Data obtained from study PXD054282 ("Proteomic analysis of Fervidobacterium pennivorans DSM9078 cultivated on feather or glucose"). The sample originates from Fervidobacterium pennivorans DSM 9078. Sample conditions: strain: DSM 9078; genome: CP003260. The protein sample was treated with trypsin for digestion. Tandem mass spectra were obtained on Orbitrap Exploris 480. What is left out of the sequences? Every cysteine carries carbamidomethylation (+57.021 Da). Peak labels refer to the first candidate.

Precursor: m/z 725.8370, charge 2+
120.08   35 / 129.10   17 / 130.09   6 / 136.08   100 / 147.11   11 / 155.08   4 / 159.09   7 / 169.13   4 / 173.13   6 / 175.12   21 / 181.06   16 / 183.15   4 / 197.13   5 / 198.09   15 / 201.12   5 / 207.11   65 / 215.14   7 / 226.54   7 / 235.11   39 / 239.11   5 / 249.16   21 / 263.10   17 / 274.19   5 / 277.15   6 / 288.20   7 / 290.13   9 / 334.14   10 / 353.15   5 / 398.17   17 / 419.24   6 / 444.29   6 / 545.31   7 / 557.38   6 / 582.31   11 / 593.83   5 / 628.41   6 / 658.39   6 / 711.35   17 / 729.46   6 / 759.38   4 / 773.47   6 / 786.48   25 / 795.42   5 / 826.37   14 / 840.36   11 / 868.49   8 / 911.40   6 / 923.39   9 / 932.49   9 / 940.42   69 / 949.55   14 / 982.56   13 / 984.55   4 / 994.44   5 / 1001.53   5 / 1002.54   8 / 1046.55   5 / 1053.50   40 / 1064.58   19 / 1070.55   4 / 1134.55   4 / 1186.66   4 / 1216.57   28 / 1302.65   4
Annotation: [(175.12, "y1"), (288.20, "y2"), (419.24, "y3"), (582.31, "y4"), (711.35, "y5"), (826.37, "y6"), (940.42, "y7"), (1053.50, "y8"), (1216.57, "y9"), (235.11, "b2"), (398.17, "b3"), (923.39, "y7-NH3"), (207.11, "a2"), (249.16, "int YI-CO"), (277.15, "int YI"), (120.08, "imm(F)"), (136.08, "imm(Y)")]
Interpretation: SFYINDEYMLR [confident, 99%]
Elemental formula: C66H95N15O20S
Theoretical neutral mass: 1449.6599 Da
Error: -0.3 ppm
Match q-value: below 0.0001
Protein match: Phenylalanine--tRNA ligase alpha subunit (pheS, H9UCV2)
Precursor neutral mass: 1449.659 Da